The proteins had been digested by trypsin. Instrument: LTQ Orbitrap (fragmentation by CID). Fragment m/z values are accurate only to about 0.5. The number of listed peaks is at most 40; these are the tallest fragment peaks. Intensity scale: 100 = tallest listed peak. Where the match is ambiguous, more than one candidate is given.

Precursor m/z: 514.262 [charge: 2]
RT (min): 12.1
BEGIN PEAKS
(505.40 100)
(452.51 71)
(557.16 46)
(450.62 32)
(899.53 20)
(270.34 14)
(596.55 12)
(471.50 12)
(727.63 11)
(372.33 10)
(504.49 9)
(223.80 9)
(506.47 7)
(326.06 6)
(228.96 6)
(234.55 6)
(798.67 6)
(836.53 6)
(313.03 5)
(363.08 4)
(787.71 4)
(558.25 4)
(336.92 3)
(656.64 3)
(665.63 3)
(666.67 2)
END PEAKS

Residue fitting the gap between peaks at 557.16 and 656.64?
The difference is 99.48, which corresponds to valine (V), residue mass 99.07.

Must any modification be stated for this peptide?
Modifications to report: none.

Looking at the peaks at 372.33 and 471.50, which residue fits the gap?
The residue matching the gap of 99.17 is valine (V), residue mass 99.07.

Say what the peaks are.
270.34 [y5-18^2]; 372.33 [b5]; 450.62 [y9^2]; 471.50 [b6]; 505.40 [precursor-18^2]; 557.16 [y5]; 558.25 [y5 M+1]; 656.64 [y6]; 665.63 [b8]; 727.63 [y7]; 798.67 [y8]; 899.53 [y9]

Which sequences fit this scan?
AGTAAVGHTDK
Confidence: 99%
Other contenders: none close

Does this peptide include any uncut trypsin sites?
No, none.

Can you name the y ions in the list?
y5, y6, y7, y8 and y9.

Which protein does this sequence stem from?
Pyridoxal-dependent decarboxylase domain-containing protein 1 (PDXDC1, Q6P996), residues 242 to 252; the same sequence is also encoded elsewhere (other genes: 1).